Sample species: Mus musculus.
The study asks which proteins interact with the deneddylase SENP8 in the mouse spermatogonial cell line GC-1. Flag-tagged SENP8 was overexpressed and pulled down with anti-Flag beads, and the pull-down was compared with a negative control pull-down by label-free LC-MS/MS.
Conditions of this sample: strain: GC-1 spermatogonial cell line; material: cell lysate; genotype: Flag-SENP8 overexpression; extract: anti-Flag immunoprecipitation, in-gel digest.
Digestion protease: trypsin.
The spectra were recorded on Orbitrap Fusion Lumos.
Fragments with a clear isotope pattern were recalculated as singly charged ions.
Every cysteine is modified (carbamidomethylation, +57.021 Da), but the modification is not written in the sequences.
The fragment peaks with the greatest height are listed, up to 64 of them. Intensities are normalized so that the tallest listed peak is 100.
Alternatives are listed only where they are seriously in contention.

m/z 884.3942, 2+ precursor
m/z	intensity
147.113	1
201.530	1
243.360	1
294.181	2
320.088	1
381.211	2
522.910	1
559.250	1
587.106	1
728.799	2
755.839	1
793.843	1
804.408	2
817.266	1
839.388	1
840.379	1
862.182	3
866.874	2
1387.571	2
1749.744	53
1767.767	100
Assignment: QEEERQEGGQSESFK
Match confidence: 90%
Next best: none close
Mods: none | Formula: C71H110N22O31 | Calculated monoisotopic mass: 1766.7707 Da | Precursor error: +1.8 ppm | Share of listed intensity explained: 61% | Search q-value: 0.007 | Protein: Probable ATP-dependent RNA helicase DDX46 (Ddx46, Q569Z5) | Protein's organism: Mus musculus | Stretches of unproven order: Q1-E2, E3-E7, G8-E12
Fragment matches: 147.113 (y1), 294.181 (y2), 381.211 (y3), 728.799 (b13-H2O²⁺), 755.839 (y13²⁺), 839.388 (y8), 1387.571 (b12), 1767.767 (prec)